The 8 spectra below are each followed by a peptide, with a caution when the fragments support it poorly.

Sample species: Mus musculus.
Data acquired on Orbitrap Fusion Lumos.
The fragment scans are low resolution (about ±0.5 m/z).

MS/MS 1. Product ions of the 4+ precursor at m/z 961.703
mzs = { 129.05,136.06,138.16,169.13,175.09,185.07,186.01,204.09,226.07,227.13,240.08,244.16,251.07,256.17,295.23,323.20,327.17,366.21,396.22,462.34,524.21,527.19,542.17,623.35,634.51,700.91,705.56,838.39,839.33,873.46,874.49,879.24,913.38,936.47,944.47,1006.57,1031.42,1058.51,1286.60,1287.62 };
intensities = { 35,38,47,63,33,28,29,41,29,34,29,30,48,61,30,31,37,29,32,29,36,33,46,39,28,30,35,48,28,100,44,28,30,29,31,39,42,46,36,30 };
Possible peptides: no reliable match
Observed mass: 3842.783 Da

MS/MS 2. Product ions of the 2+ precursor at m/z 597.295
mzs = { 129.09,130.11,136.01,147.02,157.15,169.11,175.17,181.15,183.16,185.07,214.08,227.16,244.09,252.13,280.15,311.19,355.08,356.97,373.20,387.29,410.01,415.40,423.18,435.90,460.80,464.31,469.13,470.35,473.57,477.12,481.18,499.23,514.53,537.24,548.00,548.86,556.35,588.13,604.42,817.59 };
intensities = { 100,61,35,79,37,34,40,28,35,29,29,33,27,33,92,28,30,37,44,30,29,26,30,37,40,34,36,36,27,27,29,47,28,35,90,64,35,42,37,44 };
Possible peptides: unidentified
Observed mass: 1192.575 Da

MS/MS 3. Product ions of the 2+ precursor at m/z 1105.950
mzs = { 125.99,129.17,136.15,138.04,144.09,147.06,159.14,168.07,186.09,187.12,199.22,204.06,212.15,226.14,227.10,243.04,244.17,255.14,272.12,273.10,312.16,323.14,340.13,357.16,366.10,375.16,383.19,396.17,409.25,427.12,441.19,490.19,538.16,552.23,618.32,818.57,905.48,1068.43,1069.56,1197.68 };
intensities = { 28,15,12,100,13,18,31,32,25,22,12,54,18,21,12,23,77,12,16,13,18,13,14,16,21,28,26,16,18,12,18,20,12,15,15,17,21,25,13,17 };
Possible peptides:
1. SVAS(ph)NQSEMEYSSLQDMPK, probability 45%
2. SVASNQS(ph)EMEYSSLQDMPK, probability 40%
3. S(ph)VASNQSEMEYSSLQDMPK, probability 10%
Too few site-determining ions to place the modification firmly.
Observed mass: 2209.885 Da
Peak labels for the first candidate:
- 244.17: y2
- 159.14: a2
- 375.16: y3
- 1068.43: y9
- 905.48: y8
- 226.14: y2-H2O
- 490.19: y4
- 441.19: b5-H3PO4
- 147.06: y1
- 1197.68: y10
- 818.57: y7
- 357.16: y3-H2O
- 618.32: y5
- 129.17: y1-H2O
- 1069.56: y9 13C
- 136.15: immonium Y

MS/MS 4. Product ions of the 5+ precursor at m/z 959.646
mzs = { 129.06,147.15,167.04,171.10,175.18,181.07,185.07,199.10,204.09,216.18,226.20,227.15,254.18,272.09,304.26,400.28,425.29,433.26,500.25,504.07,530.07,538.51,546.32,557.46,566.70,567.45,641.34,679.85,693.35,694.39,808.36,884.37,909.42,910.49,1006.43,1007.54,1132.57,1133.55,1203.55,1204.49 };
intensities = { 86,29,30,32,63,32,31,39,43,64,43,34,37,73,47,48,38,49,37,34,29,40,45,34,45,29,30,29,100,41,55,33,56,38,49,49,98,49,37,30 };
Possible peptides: not identified
Observed mass: 4793.194 Da

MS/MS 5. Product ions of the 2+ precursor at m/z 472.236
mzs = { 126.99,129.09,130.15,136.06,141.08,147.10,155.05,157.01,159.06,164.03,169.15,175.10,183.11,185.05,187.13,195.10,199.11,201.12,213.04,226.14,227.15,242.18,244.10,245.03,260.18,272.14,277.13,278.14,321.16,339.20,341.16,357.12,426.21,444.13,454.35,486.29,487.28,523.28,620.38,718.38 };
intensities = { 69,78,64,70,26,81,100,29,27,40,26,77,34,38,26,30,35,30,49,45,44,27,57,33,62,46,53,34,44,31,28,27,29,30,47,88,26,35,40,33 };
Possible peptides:
1. GPAPPS(ph)PLK, probability 99%
Elemental formula: C40H67N10O14P
Bond coverage: 5 of 8
Observed mass: 942.457 Da
Stretches of unproven order: G1-P2, P4-S6
Peak labels:
- 155.05: b2
- 147.10: y1
- 129.09: y1-H2O
- 126.99: a2
- 260.18: y2
- 226.14: b3
- 620.38: y6-H3PO4
- 523.28: y5-H3PO4
- 718.38: y6
- 339.20: y3-H2O
- 426.21: y4-H3PO4
- 242.18: y2-H2O
- 357.12: y3

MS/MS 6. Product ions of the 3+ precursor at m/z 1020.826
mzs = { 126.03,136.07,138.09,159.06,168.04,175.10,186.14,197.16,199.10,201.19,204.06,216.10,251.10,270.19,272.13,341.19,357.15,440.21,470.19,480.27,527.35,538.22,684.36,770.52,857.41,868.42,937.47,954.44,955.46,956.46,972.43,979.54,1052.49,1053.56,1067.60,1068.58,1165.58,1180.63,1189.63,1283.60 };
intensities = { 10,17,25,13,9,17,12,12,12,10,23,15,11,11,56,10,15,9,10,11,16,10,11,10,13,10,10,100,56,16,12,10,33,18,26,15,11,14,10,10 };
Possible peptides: no confident match
Observed mass: 3059.456 Da

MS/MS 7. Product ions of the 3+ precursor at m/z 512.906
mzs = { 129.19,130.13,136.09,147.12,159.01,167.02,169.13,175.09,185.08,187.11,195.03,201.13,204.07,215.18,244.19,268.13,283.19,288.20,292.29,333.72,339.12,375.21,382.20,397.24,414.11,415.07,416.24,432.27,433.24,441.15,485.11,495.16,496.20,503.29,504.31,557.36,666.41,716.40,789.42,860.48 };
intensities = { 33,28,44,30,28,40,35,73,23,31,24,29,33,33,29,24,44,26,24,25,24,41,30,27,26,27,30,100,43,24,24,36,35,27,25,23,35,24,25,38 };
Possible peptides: unassigned
Observed mass: 1535.696 Da

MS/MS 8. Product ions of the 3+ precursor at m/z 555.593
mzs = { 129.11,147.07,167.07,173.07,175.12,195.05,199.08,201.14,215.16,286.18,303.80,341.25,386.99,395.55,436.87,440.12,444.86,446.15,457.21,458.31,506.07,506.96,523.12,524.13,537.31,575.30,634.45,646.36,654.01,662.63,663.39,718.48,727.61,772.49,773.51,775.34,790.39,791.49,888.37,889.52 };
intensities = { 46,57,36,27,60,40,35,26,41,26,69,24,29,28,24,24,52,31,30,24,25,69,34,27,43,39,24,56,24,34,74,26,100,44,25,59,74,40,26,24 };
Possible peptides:
1. SSESLSSVPSS(ph)PHRK, probability 90%
2. SSESLSSVPS(ph)SPHRK, probability 10%
Too few site-determining ions to place the modification firmly.
Elemental formula: C65H110N21O28P
Bond coverage: 5 of 14
Observed mass: 1663.757 Da
Stretches of unproven order: E3-V8, P9-S11, H13-R14
Peak labels for the first candidate:
- 506.96: b14^3
- 175.12: b2
- 147.07: y1
- 444.86: y7^2
- 129.11: y1-H2O
- 537.31: y4
- 523.12: parent-H3PO4^3
- 286.18: y2-NH3 or b3-H2O
- 888.37: y7
- 440.12: y3